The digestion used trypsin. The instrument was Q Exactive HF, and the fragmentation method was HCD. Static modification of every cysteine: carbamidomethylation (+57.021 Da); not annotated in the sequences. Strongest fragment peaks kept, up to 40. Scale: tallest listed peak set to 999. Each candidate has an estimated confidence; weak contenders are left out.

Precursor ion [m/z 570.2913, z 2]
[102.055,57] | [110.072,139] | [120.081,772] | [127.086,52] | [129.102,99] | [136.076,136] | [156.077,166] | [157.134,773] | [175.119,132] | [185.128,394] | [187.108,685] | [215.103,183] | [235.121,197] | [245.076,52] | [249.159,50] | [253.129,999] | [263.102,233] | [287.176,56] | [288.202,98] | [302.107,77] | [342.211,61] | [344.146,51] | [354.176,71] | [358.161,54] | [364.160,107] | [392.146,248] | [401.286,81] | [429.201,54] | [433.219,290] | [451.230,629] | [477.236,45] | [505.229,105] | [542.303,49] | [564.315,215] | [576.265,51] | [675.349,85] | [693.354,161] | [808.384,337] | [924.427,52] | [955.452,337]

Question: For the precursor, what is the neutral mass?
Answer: With 1.00728 as the proton mass, (m/z − 1.00728) × 2 = 1138.568 Da.

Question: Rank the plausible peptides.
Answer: ALFDELPTPH (99%)

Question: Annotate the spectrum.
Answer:
m/z 102.055: E immonium
m/z 110.072: H immonium
m/z 120.081: F immonium
m/z 156.077: y1
m/z 157.134: a2
m/z 185.128: b2
m/z 235.121: y2-H2O
m/z 245.076: int DE
m/z 253.129: y2
m/z 263.102: int FD
m/z 354.176: y3
m/z 358.161: int DEL
m/z 392.146: int FDE
m/z 433.219: y4-H2O
m/z 451.230: y4
m/z 505.229: int LFDE
m/z 564.315: y5
m/z 576.265: b5
m/z 675.349: y6-H2O
m/z 693.354: y6
m/z 808.384: y7
m/z 955.452: y8

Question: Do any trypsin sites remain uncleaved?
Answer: None.

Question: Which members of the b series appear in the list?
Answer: b2 and b5.

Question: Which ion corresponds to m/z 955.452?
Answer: Peak m/z 955.452 -> y8: the last 8 residues (FDELPTPH), charge 1+.